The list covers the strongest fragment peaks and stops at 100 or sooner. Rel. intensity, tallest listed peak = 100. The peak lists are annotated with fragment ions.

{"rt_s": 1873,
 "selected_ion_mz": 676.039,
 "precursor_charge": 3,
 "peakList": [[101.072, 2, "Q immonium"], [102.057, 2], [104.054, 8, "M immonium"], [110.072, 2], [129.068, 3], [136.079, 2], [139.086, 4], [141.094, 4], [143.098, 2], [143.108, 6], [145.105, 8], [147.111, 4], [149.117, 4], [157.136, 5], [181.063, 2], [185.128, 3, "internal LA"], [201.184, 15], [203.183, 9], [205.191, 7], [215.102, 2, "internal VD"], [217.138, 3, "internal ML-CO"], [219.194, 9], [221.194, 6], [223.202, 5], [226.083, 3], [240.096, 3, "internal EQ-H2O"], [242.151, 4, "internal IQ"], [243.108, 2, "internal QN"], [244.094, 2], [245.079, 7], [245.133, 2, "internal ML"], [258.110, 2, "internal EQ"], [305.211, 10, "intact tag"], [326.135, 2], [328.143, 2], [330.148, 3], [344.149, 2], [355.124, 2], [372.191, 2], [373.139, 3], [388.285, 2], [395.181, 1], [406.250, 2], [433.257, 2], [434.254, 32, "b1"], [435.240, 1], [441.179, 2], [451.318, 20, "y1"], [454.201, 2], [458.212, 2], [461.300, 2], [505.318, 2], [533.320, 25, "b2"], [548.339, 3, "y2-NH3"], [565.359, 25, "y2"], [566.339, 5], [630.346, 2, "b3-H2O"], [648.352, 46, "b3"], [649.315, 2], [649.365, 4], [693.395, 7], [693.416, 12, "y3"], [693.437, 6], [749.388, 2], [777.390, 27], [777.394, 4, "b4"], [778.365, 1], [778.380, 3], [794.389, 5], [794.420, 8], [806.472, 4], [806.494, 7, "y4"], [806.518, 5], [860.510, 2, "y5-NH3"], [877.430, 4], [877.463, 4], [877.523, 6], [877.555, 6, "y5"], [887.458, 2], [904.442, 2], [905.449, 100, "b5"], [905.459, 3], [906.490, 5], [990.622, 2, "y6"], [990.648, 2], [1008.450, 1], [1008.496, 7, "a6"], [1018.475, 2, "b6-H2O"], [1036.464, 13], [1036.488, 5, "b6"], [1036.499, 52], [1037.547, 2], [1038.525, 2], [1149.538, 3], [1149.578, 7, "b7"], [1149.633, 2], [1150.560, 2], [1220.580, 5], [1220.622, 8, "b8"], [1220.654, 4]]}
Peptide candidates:
- (itraq8)-EVDEQMLAIQNK(itraq8) (confidence 0.99)
Modifications: an iTRAQ 8-plex tag on the N-terminus and an iTRAQ 8-plex tag on K12
Calculated monoisotopic mass: 2025.1026 Da
Bonds covered: 11 of 11
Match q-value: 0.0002
Source protein: Tubulin beta chain (TUBB6, A0ABI7W9I9)
Taxon: Felis catus
Neutral mass: 2025.095 Da
Residues the ladder does not order: none

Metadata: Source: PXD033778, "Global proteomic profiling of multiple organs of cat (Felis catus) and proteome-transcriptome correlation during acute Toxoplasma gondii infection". In terms of species, the sample is from Felis catus. Recorded for this sample: time: 7 days post-infection. Digestion enzyme: trypsin. Acquisition instrument: TripleTOF 5600.